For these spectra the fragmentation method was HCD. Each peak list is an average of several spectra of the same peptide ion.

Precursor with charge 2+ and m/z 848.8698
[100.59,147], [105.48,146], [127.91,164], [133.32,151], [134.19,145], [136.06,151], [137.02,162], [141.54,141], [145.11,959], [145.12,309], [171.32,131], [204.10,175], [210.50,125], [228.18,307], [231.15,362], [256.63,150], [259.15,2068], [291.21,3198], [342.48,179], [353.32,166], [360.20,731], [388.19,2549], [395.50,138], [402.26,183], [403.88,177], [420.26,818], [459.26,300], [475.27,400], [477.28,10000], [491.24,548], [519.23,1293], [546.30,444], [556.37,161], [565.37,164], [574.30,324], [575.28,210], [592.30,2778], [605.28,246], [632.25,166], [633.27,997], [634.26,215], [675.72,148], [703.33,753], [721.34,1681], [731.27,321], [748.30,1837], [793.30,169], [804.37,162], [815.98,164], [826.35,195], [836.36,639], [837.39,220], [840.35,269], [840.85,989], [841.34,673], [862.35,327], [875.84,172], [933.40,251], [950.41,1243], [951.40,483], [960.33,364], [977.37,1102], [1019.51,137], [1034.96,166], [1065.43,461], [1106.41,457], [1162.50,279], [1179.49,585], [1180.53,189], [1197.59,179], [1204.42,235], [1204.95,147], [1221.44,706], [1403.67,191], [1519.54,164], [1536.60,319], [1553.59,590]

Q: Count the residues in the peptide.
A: Peptide length = 12 residues.

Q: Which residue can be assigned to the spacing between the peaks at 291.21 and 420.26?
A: The interval measures 129.05 and matches glutamate (E), residue mass 129.04.

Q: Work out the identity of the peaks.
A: 145.11 [tag ion]; 231.15 [a1]; 259.15 [b1]; 291.21 [y1]; 360.20 [a2]; 388.19 [b2]; 420.26 [y2]; 459.26 [y3-H2O]; 477.28 [y3]; 491.24 [a3]; 519.23 [b3]; 605.28 [a4]; 633.27 [b4]; 703.33 [y5-NH3]; 748.30 [b5]; 840.35 [parent-NH3++]; 977.37 [b7]; 1106.41 [b8]

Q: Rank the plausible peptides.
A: (itraq4)-NEMNDNDENGEK(itraq4) (confident)

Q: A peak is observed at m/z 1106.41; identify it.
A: The signal at m/z 1106.41 corresponds to b8, namely the first 8 residues (NEMNDNDE), charge 1+.